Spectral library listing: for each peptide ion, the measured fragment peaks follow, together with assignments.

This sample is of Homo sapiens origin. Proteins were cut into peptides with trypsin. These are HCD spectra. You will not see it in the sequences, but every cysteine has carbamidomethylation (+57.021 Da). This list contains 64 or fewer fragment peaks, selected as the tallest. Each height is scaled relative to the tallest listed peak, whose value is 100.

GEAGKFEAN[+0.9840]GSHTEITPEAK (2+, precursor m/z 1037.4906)
110.072 4 (imm H)
129.103 50 (y1-H2O)
147.113 5 (y1)
175.119 6
186.124 27 (internal GK)
187.072 11 (b2)
199.108 4 (internal TP)
218.150 31 (y2)
227.103 12 (internal PE)
257.161 14 (internal AGK)
258.109 7 (b3)
298.140 17 (internal PEA)
315.131 10 (b4)
316.152 4
328.151 4 (internal TPE)
329.183 4 (y3-H2O)
347.194 4 (y3)
426.237 5 (y4-H2O)
443.226 10 (b5)
444.246 100 (y4)
527.284 5 (y5-H2O)
533.273 4
545.294 39 (y5)
562.299 5 (a6)
572.284 9 (b6-H2O)
590.294 20 (b6)
658.378 10 (y6)
708.805 6 (b14^2)
719.337 18 (b7)
726.342 4
765.351 4 (b15^2)
787.421 9 (y7)
790.376 9 (b8)
806.865 5 (b16-H2O^2)
815.873 6 (b16^2)
816.378 8 (y15^2)
868.408 14
880.430 6 (y16^2)
888.468 12 (y8)
905.402 20 (b9)
908.942 7 (y17^2)
912.406 5
928.923 4 (b18^2)
929.426 7 (b18^2 M+1)
935.456 5 (y18-H2O^2)
944.459 13 (y18^2)
964.440 6 (b19^2)
1025.531 9 (y9)
1028.487 16 (precursor-H2O^2)
1049.462 4 (b11)
1087.470 5
1169.584 29 (y11)
1186.512 7 (b12)
1188.522 6
1284.610 14 (y12)
1355.646 18 (y13)
1416.605 11 (b14)
1484.688 14 (y14)
1501.698 4 (a15)
1529.691 13 (b15)
1586.714 5
1612.721 12 (b16-H2O)
1630.736 18 (b16)
1631.749 30 (y15)
How sure: secure, 99%

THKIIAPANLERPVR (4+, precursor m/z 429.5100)
129.103 1
141.103 2 (internal AP-CO)
169.098 2 (internal AP)
175.120 3 (y1)
185.129 1 (internal IA)
195.088 2
222.088 1
226.653 2
232.672 2
239.115 9 (b2)
253.659 2
262.172 4
264.175 1 (y4^2)
268.190 3
276.170 2
283.196 15
296.205 2
297.193 4 (b5^2)
309.710 1
310.202 2
318.714 39
332.712 11 (b6^2)
351.206 37 (y9^3)
359.030 7
367.206 3
371.243 1 (y3)
374.885 3 (y10^3)
381.241 1 (b7^2)
385.240 1 (y6^2)
398.317 2
404.244 1 (y14^4)
404.497 1 (y14^4 M+1)
416.759 1 (b8^2)
425.007 1 (precursor-H2O^4)
425.256 1 (precursor-NH3^4)
426.306 1 (internal KIIA)
438.249 2
442.260 8 (y7^2)
462.287 1 (b4-H2O)
477.779 16 (y8^2)
480.295 7 (b4)
492.976 1 (y13^3)
493.306 2 (y13^3 M+1)
517.793 4 (y9-NH3^2)
526.306 100 (y9^2)
536.794 2
538.660 2 (y14^3)
551.332 7
561.824 20 (y10^2)
593.377 3 (b5)
593.814 5
618.366 3 (y11^2)
664.416 7 (b6)
How sure: secure, 99%

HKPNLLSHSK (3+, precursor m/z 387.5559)
102.055 6
110.072 100 (imm H)
115.087 5
120.081 4
129.102 58 (y1-H2O)
130.086 15 (y1-NH3)
136.076 5
138.066 4
147.113 16 (y1)
155.093 4
156.077 4
158.092 4
171.113 4
175.119 19
179.093 4
181.139 11
195.088 4
199.108 4
208.072 3
209.103 5
212.103 8 (internal PN)
216.134 5 (y2-H2O)
216.621 7
225.098 32 (internal SH)
229.129 5
234.145 15 (y2)
248.151 7 (b2-H2O)
266.161 15 (b2)
273.163 19
281.677 27
286.668 9 (b5-H2O^2)
287.160 11 (b5-NH3^2)
294.120 5 (internal SHS-H2O)
300.512 5
309.148 3
312.130 8 (internal SHS)
315.708 4
320.171 4 (internal LSH-H2O)
325.187 6 (internal PNL)
329.705 8
334.223 3
338.182 6 (internal LSH)
338.218 13
353.194 6 (y3-H2O)
363.178 4
371.203 6 (y3)
371.228 4
383.215 3
389.178 23
389.235 22
389.700 3
391.194 4
405.187 4
440.225 6 (y4-H2O)
458.236 22 (y4)
460.230 12 (b4-NH3)
516.782 4
520.236 4
553.309 5 (y5-H2O)
571.321 15 (y5)
573.315 5 (b5-NH3)
590.338 4 (b5)
617.289 15
767.401 4
How sure: secure, 99%